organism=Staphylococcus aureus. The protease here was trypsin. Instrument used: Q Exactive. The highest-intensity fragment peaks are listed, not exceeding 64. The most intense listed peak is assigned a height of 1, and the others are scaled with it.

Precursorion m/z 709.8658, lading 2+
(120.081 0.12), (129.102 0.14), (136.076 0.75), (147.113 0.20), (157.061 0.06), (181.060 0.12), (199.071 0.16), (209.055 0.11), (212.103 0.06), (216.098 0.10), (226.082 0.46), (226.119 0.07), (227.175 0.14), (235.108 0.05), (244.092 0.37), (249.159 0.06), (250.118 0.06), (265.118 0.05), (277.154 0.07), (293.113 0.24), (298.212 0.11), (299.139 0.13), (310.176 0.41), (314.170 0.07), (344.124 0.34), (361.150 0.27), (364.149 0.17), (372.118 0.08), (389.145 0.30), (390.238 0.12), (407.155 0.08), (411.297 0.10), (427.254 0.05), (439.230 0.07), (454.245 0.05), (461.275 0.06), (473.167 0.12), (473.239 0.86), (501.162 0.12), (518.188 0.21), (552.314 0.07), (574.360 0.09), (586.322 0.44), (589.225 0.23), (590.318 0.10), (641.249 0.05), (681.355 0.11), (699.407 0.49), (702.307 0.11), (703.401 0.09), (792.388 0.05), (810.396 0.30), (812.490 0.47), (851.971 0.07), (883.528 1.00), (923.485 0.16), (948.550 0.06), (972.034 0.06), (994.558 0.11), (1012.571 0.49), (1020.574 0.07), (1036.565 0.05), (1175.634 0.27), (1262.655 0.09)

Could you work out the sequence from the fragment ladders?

Precursor m/z = 709.8658, charge = 2+, neutral mass = 1417.717 Da.

Reading the y ions from the C-terminus, with water plus a proton (19.018) as the start:
y1 147.113: +128.095 = K
y2 310.176: +163.063 = Y
y3 473.239: +163.063 = Y
y4 586.322: +113.083 = L/I
y5 699.407: +113.085 = L/I
y6 812.490: +113.083 = L/I
y7 883.528: +71.038 = A
y8 1012.571: +129.043 = E
y9 1175.634: +163.063 = Y
Difference between MH+ and the last y ion: 243.09 = perhaps D + Q, or E + N, or G + W (order unknown)

b ladder as read from the N-terminus, with a proton (1.007) as the base:
b2 244.092: +243.085 = perhaps D + Q, or E + N, or G + W (order unknown)
b3 407.155: +163.063 = Y

Result: {243.085}YEALLLYYK, incomplete where a mass is shown. Each L may be isoleucine.

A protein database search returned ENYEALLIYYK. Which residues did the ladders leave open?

243.085 Da is EN, whose residues add up to 243.086.
Peptide mass: 1417.713 Da (calculated).

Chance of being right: 0.99
What each peak is:
mz,ion
147.113,y(1)
310.176,y(2)
473.239,y(3)
586.322,y(4)
699.407,y(5)
812.490,y(6)
883.528,y(7)
1012.571,y(8)
1175.634,y(9)
244.092,b(2)
407.155,b(3)
129.102,y(1)-H2O
994.558,y(8)-H2O
226.082,b(2)-H2O
389.145,b(3)-H2O
518.188,b(4)-H2O
589.225,b(5)-H2O
702.307,b(6)-H2O
216.098,a(2)
227.175,int LL
249.159,int IY-CO
265.118,int YE-CO
277.154,int IY
293.113,int YE
298.212,int ALL
314.170,int EAL
364.149,int YEA
390.238,int LIY
411.297,int ALLI
427.254,int EALL
136.076,imm(Y)